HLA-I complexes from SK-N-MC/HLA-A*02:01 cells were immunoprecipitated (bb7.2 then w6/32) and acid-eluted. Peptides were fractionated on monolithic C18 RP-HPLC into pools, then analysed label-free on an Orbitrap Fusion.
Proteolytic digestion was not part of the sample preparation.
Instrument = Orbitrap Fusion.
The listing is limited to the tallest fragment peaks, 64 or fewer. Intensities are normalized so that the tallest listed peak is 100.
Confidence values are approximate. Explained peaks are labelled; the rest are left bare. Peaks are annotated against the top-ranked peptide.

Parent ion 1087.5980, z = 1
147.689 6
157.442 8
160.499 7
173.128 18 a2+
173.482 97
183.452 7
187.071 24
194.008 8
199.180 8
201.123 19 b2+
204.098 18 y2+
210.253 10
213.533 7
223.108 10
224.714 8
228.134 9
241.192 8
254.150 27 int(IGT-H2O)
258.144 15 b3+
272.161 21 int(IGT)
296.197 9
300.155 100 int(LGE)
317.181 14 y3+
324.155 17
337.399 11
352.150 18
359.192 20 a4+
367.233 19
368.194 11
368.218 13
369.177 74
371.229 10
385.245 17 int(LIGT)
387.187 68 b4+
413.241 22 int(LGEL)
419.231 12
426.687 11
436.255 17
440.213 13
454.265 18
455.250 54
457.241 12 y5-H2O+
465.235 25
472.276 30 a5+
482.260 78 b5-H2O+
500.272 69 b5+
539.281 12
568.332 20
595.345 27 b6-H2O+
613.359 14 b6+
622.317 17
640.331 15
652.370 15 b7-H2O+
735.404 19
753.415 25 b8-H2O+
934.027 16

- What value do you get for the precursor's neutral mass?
  The m/z less the proton mass (1.00728), all multiplied by 1, is 1086.591 Da.

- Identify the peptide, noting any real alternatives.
  SLGELIGTLNA, 0.99

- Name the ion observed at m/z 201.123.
  It is b2+ at m/z 201.123: the first 2 residues (SL), charge 1+.

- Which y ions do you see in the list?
  y2 and y3.

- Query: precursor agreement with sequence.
  By calculation the m/z is 1087.5994, which means an error of -1.3 ppm.